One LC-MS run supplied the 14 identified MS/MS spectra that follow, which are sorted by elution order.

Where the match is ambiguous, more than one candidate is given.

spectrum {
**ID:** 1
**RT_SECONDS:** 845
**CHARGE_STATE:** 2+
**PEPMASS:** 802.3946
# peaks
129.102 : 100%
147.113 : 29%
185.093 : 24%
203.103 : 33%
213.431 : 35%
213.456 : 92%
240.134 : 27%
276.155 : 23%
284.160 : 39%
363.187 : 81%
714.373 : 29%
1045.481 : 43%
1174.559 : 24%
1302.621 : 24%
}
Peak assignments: y1 +K 147.11 | y2 +E 276.16 | y3 +S 363.19 | y6 +THI 714.37 | y9 +ESD 1045.48 | y11 +EK 1302.62 | b2 +TT 203.10 | y1-H2O 129.10 | b2-H2O 185.09 | b3-H2O 284.16
Possible identities:
#1 TTVEKESDTHISEK 0.99
Modified residues: none
From protein: 5'-AMP-activated protein kinase subunit beta-1 (DPMN_093875, A0A9D4L4X5)
Precursor neutral mass: 1602.775 Da

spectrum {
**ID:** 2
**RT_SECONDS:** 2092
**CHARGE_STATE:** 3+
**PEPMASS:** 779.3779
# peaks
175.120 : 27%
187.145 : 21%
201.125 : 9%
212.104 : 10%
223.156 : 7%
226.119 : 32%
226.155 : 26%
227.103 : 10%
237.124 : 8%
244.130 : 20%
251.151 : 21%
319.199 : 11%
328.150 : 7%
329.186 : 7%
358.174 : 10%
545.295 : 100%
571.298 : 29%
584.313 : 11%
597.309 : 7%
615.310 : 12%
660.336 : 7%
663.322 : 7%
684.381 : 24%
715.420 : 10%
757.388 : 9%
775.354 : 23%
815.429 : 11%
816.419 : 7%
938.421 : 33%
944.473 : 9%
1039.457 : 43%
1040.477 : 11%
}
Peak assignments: y3 +TAK 319.20 | y5 +PE 545.30 | y7 +DD 775.35 | y8 +Y 938.42 | y9 +T 1039.46 | b2 +DK 244.13 | b3 +N 358.17 | b6 +SGL 615.31 | y2-NH3 201.13 | b2-H2O 226.12 | b2-NH3 227.10 | b6-H2O 597.31 | internal PK 226.16 | internal PET 328.15
Possible identities:
#1 DKNSGLPKGEATVTYDDPETAK 0.90
Modified residues: none
From protein: RNA-binding protein cabeza-like (DPMN_001584, A0A9D4RT09)
Precursor neutral mass: 2335.112 Da

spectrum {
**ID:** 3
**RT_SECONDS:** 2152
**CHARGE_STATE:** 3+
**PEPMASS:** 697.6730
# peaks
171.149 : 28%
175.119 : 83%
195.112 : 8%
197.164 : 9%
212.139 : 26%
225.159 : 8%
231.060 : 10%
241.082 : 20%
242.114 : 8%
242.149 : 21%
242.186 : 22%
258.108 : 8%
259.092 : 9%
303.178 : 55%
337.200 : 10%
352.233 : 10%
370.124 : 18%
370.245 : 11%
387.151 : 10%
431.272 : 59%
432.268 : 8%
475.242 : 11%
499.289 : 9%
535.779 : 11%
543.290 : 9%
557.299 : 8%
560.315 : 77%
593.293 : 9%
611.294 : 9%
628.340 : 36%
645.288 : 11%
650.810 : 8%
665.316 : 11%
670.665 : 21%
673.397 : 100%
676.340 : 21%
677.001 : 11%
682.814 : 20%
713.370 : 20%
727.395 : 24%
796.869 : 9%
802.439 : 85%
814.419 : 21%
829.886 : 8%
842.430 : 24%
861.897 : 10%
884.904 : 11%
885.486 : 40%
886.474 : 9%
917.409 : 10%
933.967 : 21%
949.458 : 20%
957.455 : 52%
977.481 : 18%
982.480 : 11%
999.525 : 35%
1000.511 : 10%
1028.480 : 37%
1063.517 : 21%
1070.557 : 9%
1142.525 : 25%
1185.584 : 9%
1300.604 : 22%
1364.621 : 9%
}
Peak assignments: y1 +R 175.12 | y2 +Q 303.18 | y3 +K 431.27 | y4 +E 560.32 | y5 +L 673.40 | y5^2 337.20 | y6 +E 802.44 | y7 +M[Oxidation] 949.46 | y7^2 475.24 | y8 +N 1063.52 | y11 +DDA 1364.62 | y11^2 682.81 | y13^2 +EV 796.87 | b2 +KL 242.19 | b3 +Q 370.25 | b4 +E 499.29 | b5 +E 628.34 | b6 +V 727.40 | b7 +D 842.43 | b8 +D 957.46 | b9 +A 1028.48 | b10 +N 1142.53 | b11^2 +M[Oxidation] 645.29 | y4-NH3 543.29 | y8-CH4SO 999.53 | y9-CH4SO 1070.56 | y10-CH4SO 1185.58 | y11-CH4SO 1300.60 | y11-CH4SO^2 650.81 | b2-NH3 225.16 | b3-H2O 352.23 | b5-NH3 611.29 | p-CH4SO^3 676.34 | internal DD 231.06 | internal EE-H2O 241.08 | internal LQ 242.15 | internal QE 258.11 | internal EE 259.09 | internal QEE 387.15
Possible identities:
#1 KLQEEVDDANM[Oxidation]ELEKQR 0.99
Modified residues: oxidation on M11
From protein: Myosin motor domain-containing protein (DPMN_026642, A0A9D4RDQ0)
Precursor neutral mass: 2089.997 Da

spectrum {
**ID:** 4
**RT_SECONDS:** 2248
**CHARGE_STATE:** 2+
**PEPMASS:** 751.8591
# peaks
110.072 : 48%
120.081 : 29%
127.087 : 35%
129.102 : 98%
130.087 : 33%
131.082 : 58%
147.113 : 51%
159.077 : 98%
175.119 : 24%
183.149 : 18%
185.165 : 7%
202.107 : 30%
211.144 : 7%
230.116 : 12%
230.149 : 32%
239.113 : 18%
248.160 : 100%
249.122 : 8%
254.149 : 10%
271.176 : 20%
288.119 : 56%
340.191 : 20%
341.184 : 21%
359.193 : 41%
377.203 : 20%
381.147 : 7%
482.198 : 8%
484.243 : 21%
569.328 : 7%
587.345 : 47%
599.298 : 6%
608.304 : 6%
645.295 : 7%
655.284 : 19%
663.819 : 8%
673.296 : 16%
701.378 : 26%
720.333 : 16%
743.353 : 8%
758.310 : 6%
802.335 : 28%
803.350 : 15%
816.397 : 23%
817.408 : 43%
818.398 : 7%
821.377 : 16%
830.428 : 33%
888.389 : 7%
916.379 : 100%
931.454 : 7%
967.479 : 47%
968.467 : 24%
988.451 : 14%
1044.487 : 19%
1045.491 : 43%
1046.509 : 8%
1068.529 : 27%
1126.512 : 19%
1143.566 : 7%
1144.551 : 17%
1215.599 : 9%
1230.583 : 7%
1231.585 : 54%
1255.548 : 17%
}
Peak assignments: y1 +K 147.11 | y2 +T 248.16 | y3 +E 377.20 | y5 +PL 587.35 | y6 +N 701.38 | y7 +E 830.43 | y8 +H 967.48 | y8^2 484.24 | y9 +T 1068.53 | y10 +F 1215.60 | y10^2 608.30 | b2 +SA 159.08 | b3 +E 288.12 | b6 +FTH 673.30 | b7 +E 802.34 | b8 +N 916.38 | b10 +PL 1126.51 | b11 +E 1255.55 | y1-H2O 129.10 | y1-NH3 130.09 | y2-H2O 230.15 | y3-H2O 359.19 | y5-H2O 569.33 | y10-H2O^2 599.30 | y11-H2O^2 663.82 | b6-H2O 655.28 | a2 131.08 | a6 645.30 | a8 888.39 | p-NH3^2 743.35 | internal PL-CO 183.15 | internal PL 211.14 | internal TH 239.11 | internal FT 249.12 | internal THEN 482.20 | imm. H 110.07 | imm. F 120.08
Possible identities:
#1 SAEFTHENPLETK 0.99
Modified residues: none
Precursor neutral mass: 1501.704 Da

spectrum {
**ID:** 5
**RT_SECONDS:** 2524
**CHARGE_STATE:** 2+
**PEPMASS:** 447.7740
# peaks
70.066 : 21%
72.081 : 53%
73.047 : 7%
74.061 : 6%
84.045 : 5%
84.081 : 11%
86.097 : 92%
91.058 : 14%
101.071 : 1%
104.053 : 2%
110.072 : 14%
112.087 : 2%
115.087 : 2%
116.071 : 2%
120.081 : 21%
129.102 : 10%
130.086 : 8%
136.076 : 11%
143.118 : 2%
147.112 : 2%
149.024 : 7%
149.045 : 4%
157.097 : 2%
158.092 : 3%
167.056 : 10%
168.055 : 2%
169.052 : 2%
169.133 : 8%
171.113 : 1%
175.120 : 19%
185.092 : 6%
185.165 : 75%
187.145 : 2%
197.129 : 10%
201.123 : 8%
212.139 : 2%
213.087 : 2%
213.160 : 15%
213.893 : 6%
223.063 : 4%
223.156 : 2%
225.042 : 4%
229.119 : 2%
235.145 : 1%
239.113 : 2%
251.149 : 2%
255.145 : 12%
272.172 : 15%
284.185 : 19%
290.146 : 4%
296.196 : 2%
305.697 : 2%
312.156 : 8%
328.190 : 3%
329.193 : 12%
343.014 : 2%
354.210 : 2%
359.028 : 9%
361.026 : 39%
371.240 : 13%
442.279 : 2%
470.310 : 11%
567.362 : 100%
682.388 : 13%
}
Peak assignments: y1 +R 175.12 | y2 +P 272.17 | y3 +V 371.24 | y4 +V 470.31 | y5 +P 567.36 | y5^2 284.19 | y6 +D 682.39 | b2 +VI 213.16 | b3 +D 328.19 | y1-NH3 158.09 | y2-NH3 255.15 | y3-NH3 354.21 | a2 185.17 | internal PV-CO 169.13 | internal DP-CO 185.09 | internal PV 197.13 | internal ID-CO 201.12 | internal DP 213.09 | internal ID 229.12 | internal PVV 296.20 | internal DPV 312.16 | imm. P 70.07 | imm. V 72.08 | imm. L/I 86.10 | imm. R-NH3 112.09
Possible identities:
#1 VIDPVVPR 0.99
Modified residues: none
From protein: glutamate--tRNA ligase (DPMN_099583, A0A9D4LF73)
Precursor neutral mass: 893.533 Da

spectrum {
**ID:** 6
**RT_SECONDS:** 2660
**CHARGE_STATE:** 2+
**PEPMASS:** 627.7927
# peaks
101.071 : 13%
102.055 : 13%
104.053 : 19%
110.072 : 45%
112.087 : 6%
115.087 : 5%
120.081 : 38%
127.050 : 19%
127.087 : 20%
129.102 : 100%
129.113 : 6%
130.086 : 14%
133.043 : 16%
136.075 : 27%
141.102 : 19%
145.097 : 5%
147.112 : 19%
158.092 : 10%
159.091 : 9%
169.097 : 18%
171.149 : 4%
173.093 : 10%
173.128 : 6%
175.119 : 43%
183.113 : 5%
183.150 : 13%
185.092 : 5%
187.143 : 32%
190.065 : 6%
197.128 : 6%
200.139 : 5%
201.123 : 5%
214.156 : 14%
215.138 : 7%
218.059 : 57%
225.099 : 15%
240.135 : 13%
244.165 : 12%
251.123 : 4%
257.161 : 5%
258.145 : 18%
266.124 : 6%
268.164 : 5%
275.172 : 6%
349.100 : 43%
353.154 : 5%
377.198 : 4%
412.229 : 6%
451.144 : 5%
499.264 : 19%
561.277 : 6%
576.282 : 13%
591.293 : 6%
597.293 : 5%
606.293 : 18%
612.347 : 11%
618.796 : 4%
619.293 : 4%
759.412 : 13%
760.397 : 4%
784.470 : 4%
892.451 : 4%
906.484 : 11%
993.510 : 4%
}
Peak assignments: y1 +K 147.11 | y2 +Q 275.17 | y3 +H 412.23 | y4 +S 499.26 | y5 +I 612.35 | y6 +F 759.41 | y7 +F 906.48 | b2 +C[Carbamidomethyl]G 218.06 | b3 +M 349.10 | y1-H2O 129.10 | y1-NH3 130.09 | y2-H2O 257.16 | y2-NH3 258.15 | a1 133.04 | a2 190.07 | p-H2O^2 618.80 | internal SHQ 353.15 | imm. Q 101.07 | imm. M 104.05 | imm. H 110.07 | imm. F 120.08 | p-H2O^2+i 619.29
Possible identities:
#1 C[Carbamidomethyl]GMFFISHQK 0.99
Modified residues: carbamidomethylation on C1
From protein: Transglutaminase-like domain-containing protein (DPMN_165243, A0A9D4EVQ6)
Precursor neutral mass: 1253.571 Da

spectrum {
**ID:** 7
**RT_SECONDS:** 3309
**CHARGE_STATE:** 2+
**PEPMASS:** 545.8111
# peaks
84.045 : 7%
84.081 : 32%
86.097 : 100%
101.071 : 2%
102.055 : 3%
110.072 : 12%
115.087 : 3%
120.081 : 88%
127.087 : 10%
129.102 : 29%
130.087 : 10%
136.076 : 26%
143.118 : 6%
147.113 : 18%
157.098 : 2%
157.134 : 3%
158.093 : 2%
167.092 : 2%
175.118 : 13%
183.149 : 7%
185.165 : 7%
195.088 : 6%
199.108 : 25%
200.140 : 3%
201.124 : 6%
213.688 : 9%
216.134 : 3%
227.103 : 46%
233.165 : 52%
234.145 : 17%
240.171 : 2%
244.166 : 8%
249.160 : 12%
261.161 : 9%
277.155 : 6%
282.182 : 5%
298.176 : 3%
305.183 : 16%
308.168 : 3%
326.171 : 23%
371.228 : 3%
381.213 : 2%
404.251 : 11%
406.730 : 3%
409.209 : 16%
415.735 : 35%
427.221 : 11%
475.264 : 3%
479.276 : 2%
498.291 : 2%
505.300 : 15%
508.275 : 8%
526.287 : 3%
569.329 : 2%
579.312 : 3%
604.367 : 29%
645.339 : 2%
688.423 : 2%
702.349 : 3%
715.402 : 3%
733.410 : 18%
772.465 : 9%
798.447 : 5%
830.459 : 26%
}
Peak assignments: y1 +K 147.11 | y2 +S 234.15 | y3 +A 305.18 | y4 +V 404.25 | y5 +T 505.30 | y6 +V 604.37 | y7 +E 733.41 | y8 +P 830.46 | y8^2 415.74 | b2 +LF 261.16 | y1-H2O 129.10 | y1-NH3 130.09 | y2-H2O 216.13 | y7-H2O 715.40 | y8-H2O^2 406.73 | a2 233.17 | internal PE-CO 199.11 | internal VT 201.12 | internal PE 227.10 | internal PEV 326.17 | internal VTVA 371.23 | internal PEVT 427.22 | internal PEVTV 526.29 | imm. E-H2O 84.05 | imm. K-NH3 84.08 | imm. L/I 86.10 | imm. E 102.06 | imm. F 120.08
Possible identities:
#1 LFPEVTVASK 0.99
Modified residues: none
From protein: Uncharacterized protein (DPMN_088340, A0A9D4QX75)
Precursor neutral mass: 1089.608 Da

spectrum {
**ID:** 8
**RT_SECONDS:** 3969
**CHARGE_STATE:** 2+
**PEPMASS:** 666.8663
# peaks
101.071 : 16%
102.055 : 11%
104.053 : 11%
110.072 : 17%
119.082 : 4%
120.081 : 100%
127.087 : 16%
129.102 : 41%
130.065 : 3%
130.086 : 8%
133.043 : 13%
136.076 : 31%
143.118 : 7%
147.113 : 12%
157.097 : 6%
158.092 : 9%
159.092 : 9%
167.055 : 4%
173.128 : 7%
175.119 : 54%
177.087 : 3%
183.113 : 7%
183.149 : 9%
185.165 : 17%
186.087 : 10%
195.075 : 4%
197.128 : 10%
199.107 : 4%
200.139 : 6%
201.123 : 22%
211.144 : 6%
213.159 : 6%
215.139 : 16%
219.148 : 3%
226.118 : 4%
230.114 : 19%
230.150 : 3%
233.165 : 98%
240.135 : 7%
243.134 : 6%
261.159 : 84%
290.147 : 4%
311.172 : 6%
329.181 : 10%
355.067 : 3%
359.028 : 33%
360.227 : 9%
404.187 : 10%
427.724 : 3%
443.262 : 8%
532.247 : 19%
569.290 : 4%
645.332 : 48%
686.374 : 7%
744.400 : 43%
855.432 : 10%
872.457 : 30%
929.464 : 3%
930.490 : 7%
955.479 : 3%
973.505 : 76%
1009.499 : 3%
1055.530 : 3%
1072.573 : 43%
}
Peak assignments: y1 +R 175.12 | y2 +D 290.15 | y3 +N 404.19 | y4 +Q 532.25 | y5 +L 645.33 | y6 +V 744.40 | y7 +Q 872.46 | y8 +T 973.51 | y9 +V 1072.57 | b2 +FL 261.16 | b3 +V 360.23 | y1-NH3 158.09 | y7-NH3 855.43 | y7-H2O^2 427.72 | b4-H2O 443.26 | a2 233.17 | internal VT-CO 173.13 | internal VT-H2O 183.11 | internal LV-CO 185.17 | internal VT 201.12 | internal LV 213.16 | internal TQ 230.11 | internal VTQ-H2O 311.17 | internal VTQ 329.18 | imm. Q 101.07 | imm. F 120.08
Possible identities:
#1 FLVTQVLQNDR 0.99
Modified residues: none
From protein: Ras-related protein Rab (DPMN_187578, A0A9D4IAJ9)
Precursor neutral mass: 1331.718 Da

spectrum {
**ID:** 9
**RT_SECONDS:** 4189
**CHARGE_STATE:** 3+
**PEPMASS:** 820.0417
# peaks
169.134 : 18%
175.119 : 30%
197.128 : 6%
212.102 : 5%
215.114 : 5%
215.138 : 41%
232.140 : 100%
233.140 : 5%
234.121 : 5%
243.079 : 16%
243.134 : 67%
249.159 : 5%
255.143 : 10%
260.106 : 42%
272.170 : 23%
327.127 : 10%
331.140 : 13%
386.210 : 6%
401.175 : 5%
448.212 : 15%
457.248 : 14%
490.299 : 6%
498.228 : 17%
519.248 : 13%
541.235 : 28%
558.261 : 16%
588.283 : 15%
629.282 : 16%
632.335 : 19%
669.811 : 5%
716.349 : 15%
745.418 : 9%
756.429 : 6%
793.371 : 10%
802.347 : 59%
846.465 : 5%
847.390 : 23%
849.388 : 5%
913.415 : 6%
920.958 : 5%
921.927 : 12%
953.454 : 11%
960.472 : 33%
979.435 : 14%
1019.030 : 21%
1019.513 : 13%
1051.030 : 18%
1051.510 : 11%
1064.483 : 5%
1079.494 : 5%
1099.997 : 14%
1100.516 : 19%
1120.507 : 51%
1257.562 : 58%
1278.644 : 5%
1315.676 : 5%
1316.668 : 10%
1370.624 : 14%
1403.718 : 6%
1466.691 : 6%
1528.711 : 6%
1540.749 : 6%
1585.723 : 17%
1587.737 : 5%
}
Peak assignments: y1 +R 175.12 | y2 +P 272.17 | y3 +N 386.21 | y4 +A 457.25 | y5 +M 588.28 | y6 +Q 716.35 | y7 +M 847.39 | y8 +L 960.47 | y9 +C[Carbamidomethyl] 1120.51 | y10 +H 1257.56 | y10^2 629.28 | y11 +I 1370.62 | y13 +GT 1528.71 | y14 +G 1585.72 | y14^2 793.37 | y16^2 +EQ 921.93 | y17^2 +D 979.44 | y19^2 +GL 1064.48 | y20^2 +A 1100.00 | b2 +MQ 260.11 | b3 +A 331.14 | b13^2 669.81 | y2-NH3 255.14 | y16-NH3^2 913.42 | b2-NH3 243.08 | internal TI-H2O 197.13 | internal NP 212.10 | internal TI 215.14
Possible identities:
#1 MQAGLDEQGGTIHC[Carbamidomethyl]LMQMANPR 0.99
Modified residues: carbamidomethylation on C14
From protein: Golgi apparatus protein 1 (DPMN_176565, A0A9D4E750)
Precursor neutral mass: 2457.103 Da

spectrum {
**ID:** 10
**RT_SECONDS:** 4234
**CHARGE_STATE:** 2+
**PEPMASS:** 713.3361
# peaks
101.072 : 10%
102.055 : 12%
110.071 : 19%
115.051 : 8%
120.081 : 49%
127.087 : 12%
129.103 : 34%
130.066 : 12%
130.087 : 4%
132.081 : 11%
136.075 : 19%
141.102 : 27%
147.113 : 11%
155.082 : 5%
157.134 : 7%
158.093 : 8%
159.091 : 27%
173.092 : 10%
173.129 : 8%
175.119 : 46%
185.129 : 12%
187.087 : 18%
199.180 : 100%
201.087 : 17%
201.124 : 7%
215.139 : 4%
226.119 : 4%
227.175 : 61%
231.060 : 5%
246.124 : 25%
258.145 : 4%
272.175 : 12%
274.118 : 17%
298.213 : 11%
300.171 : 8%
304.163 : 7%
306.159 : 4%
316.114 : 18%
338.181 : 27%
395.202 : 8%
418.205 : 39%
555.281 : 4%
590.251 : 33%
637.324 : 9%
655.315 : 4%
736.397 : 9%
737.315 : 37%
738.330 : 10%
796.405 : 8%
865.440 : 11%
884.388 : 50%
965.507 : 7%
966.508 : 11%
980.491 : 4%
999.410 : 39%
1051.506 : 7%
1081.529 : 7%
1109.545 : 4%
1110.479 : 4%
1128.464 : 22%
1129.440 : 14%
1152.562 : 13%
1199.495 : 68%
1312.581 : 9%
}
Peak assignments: y1 +R 175.12 | y2 +E 304.16 | y3 +N 418.21 | y5 +GD 590.25 | y6 +F 737.32 | y7 +F 884.39 | y8 +D 999.41 | y9 +E 1128.46 | y10 +A 1199.50 | y11 +L 1312.58 | b2 +IL 227.18 | b3 +A 298.21 | y1-NH3 158.09 | a2 199.18 | internal LA-CO 157.13 | internal AE-CO 173.09 | internal LA 185.13 | internal AE 201.09 | internal AED 316.11 | imm. E 102.06 | imm. F 120.08
Possible identities:
#1 ILAEDFFGDNER 0.99
Modified residues: none
From protein: Uncharacterized protein (DPMN_097163, A0A9D4LA25)
Precursor neutral mass: 1424.658 Da

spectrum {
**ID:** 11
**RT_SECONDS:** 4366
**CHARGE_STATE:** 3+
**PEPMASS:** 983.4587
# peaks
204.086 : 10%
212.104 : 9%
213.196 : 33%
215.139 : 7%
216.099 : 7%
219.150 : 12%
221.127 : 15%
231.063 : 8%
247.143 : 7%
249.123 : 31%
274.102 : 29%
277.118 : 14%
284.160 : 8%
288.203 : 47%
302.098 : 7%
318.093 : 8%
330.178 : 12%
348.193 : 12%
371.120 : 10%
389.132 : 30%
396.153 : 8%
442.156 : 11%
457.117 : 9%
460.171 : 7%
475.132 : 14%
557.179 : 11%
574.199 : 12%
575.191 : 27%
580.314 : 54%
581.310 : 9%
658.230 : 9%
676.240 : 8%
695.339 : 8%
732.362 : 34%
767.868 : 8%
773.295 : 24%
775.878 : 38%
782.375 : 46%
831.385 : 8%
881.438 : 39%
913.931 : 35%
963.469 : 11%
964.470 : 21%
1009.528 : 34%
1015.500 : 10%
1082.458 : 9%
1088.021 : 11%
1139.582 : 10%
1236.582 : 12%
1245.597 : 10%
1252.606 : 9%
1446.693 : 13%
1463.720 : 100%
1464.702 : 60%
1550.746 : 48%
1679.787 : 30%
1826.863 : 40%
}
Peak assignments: y2 +IR 288.20 | y4 +YE 580.31 | y5 +D 695.34 | y6 +S 782.38 | y7 +V 881.44 | y8 +K 1009.53 | y10 +NE 1252.61 | y12 +PN 1463.72 | y12^2 732.36 | y13 +S 1550.75 | y13^2 775.88 | y14 +E 1679.79 | y15 +F 1826.86 | y15^2 913.93 | y16^2 +V 963.47 | b3 +TGD 274.10 | b4 +D 389.13 | b5 +A 460.17 | b6 +D 575.19 | b7 +T 676.24 | y12-NH3 1446.69 | y14-H2O^2 831.39 | y21-NH3^2 1236.58 | b4-H2O 371.12 | b5-H2O 442.16 | b6-H2O 557.18 | b7-H2O 658.23 | internal PN 212.10 | internal FV-CO 219.15 | internal TF-CO 221.13 | internal DD 231.06 | internal FV 247.14 | internal TF 249.12 | internal FE 277.12 | internal DDA 302.10 | internal VTF 348.19
Possible identities:
#1 TGDDADTVTFVFESPNNEKVSDYEIR 0.90
Modified residues: none
From protein: DNA sliding clamp PCNA (DPMN_027015, A0A9D4LUG0)
Precursor neutral mass: 2947.354 Da

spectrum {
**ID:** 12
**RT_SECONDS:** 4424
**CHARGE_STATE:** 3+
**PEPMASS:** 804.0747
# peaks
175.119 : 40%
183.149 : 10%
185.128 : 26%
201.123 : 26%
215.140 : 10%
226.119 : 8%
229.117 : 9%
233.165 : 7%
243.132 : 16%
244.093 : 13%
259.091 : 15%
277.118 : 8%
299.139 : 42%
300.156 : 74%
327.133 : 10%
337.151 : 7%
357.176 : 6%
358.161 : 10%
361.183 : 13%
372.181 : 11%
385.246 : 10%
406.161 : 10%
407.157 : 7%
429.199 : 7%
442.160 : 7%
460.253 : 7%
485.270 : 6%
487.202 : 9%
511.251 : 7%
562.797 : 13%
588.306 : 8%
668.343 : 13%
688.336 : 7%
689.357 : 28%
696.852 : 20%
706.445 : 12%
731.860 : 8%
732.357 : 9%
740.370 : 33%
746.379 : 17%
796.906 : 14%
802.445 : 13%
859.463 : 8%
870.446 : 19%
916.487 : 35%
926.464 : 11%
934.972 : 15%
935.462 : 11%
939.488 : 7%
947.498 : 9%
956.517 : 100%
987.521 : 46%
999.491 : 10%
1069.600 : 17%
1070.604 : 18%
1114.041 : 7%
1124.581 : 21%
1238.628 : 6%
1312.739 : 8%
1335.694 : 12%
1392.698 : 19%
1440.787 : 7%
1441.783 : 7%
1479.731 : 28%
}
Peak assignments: y1 +R 175.12 | y3 +AD 361.18 | y4 +V 460.25 | y5 +Q 588.31 | y6 +T 689.36 | y7 +I 802.45 | y8 +N 916.49 | y9 +A 987.52 | y10 +H 1124.58 | y10^2 562.80 | y11 +N 1238.63 | y12^2 +P 668.34 | y13 +G 1392.70 | y13^2 696.85 | y14 +S 1479.73 | y14^2 740.37 | y15^2 +I 796.91 | y16^2 +F 870.45 | y17^2 +E 934.97 | y18^2 +E 999.49 | b2 +LA 185.13 | b3 +D 300.16 | y13-NH3^2 688.34 | y14-NH3^2 731.86 | y17-NH3^2 926.46 | internal IS 201.12 | internal IT 215.14 | internal DL 229.12 | internal LE 243.13 | internal EE 259.09 | internal EF 277.12 | internal DLE 358.16 | internal EEF 406.16 | internal ADLE 429.20 | internal DLEE 487.20 | y14-NH3^2+i 732.36
Possible identities:
#1 LADLEEFISGPNHANITQVADR 0.99
Modified residues: none
From protein: Clathrin heavy chain (DPMN_010657, A0A9D4N2J7)
Precursor neutral mass: 2409.202 Da

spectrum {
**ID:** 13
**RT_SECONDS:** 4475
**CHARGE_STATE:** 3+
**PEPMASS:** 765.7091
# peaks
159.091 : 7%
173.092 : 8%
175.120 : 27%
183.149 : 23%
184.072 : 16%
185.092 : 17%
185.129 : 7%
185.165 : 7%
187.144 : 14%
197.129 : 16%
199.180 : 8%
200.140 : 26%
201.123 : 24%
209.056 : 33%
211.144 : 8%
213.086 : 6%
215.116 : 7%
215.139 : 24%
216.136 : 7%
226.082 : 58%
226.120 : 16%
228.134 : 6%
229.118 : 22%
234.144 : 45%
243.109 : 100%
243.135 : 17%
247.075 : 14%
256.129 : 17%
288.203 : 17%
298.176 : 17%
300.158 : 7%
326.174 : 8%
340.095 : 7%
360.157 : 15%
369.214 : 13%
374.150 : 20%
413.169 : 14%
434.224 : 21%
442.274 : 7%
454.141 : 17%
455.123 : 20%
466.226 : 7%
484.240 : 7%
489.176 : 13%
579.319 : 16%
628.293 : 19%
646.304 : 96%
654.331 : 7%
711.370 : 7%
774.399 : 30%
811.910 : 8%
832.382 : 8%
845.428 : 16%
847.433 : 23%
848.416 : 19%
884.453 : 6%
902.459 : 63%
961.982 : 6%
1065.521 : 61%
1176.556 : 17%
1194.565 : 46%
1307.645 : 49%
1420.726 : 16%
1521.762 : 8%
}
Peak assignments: y2 +SK 234.14 | y4 +AE 434.22 | y6 +PD 646.30 | y7 +K 774.40 | y8 +A 845.43 | y9 +G 902.46 | y10 +Y 1065.52 | y11 +E 1194.57 | y12 +L 1307.65 | y12^2 654.33 | y13 +L 1420.73 | y14 +T 1521.76 | y15^2 +T 811.91 | y16^2 +A 847.43 | b2 +NQ 243.11 | b3 +M 374.15 | b4 +D 489.18 | y2-H2O 216.14 | y3-H2O^2 173.09 | y6-H2O 628.29 | y9-H2O 884.45 | y11-H2O 1176.56 | b2-NH3 226.08 | a2 215.12 | internal PD-CO 185.09 | internal IA 185.13 | internal TL-CO 187.14 | internal TL-H2O 197.13 | internal AK 200.14 | internal DI-CO 201.12 | internal PD 213.09 | internal TL 215.14 | internal DI 229.12 | internal LE 243.14 | internal MD 247.08 | internal MDI 360.16 | internal PDAE 413.17
Possible identities:
#1 NQMDIATTLLEYGAKPDAESK 0.99
Modified residues: none
From protein: Ankyrin (DPMN_032706, A0A9D4RKC4)
Precursor neutral mass: 2294.105 Da

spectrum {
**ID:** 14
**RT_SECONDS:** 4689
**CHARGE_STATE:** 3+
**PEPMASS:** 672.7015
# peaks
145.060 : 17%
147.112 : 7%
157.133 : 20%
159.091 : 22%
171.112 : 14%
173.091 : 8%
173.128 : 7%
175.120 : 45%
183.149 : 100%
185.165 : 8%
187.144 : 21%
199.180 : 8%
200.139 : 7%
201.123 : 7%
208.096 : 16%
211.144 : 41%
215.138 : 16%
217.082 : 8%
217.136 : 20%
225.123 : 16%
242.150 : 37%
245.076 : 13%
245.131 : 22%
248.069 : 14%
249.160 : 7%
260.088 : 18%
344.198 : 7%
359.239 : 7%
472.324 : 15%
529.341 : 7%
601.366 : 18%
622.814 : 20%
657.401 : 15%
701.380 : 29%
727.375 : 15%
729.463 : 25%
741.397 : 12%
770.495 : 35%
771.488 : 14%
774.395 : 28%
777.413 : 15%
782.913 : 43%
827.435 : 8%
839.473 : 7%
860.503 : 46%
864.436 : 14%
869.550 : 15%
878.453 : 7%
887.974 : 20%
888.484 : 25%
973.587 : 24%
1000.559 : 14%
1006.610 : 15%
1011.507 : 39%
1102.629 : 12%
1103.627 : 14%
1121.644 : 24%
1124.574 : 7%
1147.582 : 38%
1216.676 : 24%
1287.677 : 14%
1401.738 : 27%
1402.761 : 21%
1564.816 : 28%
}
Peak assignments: y1 +R 175.12 | y3 +IA 359.24 | y4 +L 472.32 | y5 +E 601.37 | y6 +K 729.46 | y7 +M 860.50 | y8 +I 973.59 | y9 +E 1102.63 | y10 +N 1216.68 | y13^2 +GGA 701.38 | y14 +Y 1564.82 | y14^2 782.91 | y16^2 +PI 887.97 | b2 +LQ 242.15 | y14-NH3^2 774.40 | b2-NH3 225.12 | y9+i 1103.63
Possible identities:
#1 LQPIYGGANEIMKELIAR 0.99
Modified residues: none
From protein: Long-chain specific acyl-CoA dehydrogenase, mitochondrial (DPMN_077922, A0A9D3YPJ5)
Precursor neutral mass: 2015.083 Da

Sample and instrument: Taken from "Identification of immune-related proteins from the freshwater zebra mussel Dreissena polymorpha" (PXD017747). Material from Dreissena polymorpha was analysed. Hemolymph centrifuged into hemocytes (Tri-reagent extraction) and plasma (acetone precipitation); short SDS-PAGE migration, single band, trypsin digestion; nanoLC C18 90 min gradient, Q Exactive HF data-dependent Top20, spectral counting. The proteins underwent trypsin digestion. Instrument = Q Exactive HF.